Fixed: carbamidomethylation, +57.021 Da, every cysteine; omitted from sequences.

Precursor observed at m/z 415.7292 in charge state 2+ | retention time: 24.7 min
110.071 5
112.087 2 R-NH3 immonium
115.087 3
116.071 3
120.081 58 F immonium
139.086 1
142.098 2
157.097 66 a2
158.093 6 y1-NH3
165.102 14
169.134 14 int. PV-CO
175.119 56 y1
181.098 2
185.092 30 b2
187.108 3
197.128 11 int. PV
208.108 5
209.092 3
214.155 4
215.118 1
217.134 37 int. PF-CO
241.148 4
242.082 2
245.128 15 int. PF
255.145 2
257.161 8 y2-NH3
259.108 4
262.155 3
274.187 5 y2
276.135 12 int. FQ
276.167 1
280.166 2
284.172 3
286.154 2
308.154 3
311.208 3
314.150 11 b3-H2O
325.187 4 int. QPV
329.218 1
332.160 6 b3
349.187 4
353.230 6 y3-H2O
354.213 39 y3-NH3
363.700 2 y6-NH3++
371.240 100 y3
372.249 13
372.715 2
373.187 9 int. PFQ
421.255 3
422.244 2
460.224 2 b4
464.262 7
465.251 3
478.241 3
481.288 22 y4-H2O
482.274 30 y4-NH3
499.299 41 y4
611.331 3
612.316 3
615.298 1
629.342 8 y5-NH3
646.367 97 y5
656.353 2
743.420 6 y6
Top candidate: SPFQPVR (high, 99%)
PTMs: none
Chemical formula: C38H59N11O10
Bonds covered: 6 of 6
Order not fixed by the main ion series: none

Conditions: The sample: run type: standard. Fragmentation was carried out by HCD. Material: synthetic peptides.